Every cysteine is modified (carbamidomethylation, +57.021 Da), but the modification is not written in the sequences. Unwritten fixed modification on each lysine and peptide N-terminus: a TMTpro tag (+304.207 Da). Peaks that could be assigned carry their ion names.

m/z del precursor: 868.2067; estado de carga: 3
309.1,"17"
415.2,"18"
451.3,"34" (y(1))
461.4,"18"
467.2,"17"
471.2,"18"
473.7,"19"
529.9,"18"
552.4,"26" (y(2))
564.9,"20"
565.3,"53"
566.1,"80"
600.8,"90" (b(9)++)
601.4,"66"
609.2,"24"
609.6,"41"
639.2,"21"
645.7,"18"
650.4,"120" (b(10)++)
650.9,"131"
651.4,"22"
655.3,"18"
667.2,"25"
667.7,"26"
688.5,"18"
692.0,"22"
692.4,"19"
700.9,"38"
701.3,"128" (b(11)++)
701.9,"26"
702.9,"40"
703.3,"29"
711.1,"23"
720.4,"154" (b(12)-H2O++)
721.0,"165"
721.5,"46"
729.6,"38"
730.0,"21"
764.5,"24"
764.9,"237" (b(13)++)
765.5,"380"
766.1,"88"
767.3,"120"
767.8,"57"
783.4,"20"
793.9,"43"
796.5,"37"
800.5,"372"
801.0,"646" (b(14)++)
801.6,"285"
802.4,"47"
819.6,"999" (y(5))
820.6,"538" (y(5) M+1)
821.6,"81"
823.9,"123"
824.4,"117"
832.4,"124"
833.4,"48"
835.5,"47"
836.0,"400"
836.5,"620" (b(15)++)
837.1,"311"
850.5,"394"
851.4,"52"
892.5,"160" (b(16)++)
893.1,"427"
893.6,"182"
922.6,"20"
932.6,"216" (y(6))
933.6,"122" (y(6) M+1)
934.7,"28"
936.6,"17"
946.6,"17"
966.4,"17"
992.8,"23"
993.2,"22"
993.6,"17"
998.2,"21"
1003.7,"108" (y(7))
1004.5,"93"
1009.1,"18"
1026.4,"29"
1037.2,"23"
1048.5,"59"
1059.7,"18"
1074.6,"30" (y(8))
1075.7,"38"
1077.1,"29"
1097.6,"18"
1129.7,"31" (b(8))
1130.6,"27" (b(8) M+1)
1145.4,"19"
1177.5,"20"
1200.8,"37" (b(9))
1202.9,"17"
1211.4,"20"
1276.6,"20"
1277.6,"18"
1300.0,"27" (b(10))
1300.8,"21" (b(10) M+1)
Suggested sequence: LIDTVVLAAVTGAAALPLGTK, probability 99%
PTMs: only the fixed ones
Chemical formula: C107[13C]14H210N24[15N]4O33
Calculated monoisotopic mass: 2601.5966 Da
Bond coverage: 10 of 20
Residues whose order the peaks leave open: L1-A8, G12-A13, P17-G19

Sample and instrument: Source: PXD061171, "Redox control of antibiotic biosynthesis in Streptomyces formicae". Sample organism: Streptomyces formicae. The sample: material: whole-cell biomass; medium: SFM agar; time: 5 days growth. Proteolytic enzyme: trypsin. Fragment spectra were generated by CID and measured on Orbitrap Eclipse. Expect fragment mass errors of up to 0.5 m/z.